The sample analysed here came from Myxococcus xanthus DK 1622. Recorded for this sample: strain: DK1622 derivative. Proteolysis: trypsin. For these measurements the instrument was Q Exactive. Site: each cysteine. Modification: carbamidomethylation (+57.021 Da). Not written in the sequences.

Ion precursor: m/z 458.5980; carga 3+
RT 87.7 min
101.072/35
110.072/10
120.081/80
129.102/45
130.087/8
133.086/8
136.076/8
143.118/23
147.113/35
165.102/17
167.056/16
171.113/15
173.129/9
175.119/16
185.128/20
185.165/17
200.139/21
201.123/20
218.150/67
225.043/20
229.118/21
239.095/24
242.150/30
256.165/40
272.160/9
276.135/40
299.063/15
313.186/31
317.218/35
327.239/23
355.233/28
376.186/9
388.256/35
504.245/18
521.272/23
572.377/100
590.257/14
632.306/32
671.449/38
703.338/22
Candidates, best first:
#1 LDFQQAVIAAVAK (prob. 0.99)
Mods: none
Mass error: +0.5 ppm
Share of listed intensity explained: 79%
Cleavages seen: 10 of 12
Protein: Peptidase M14 domain-containing protein (MXAN_5214, Q1D1V7)
Residues: 214-226
Order not shown by the fragments: L1-D2, I8-A9
Fragment assignments:
101.072,Imm-Q
120.081,Imm-F
129.102,y1-H2O
130.087,y1-NH3
143.118,internal AV-CO
147.113,y1
171.113,internal AV
185.128,internal IA
200.139,y2-H2O
201.123,a2
218.150,y2
229.118,b2
242.150,internal AAV
256.165,internal IAA
276.135,internal FQ
313.186,internal AAVA
317.218,y3
355.233,internal AVIA
376.186,b3
388.256,y4
504.245,b4
572.377,y6
632.306,b5
671.449,y7
703.338,b6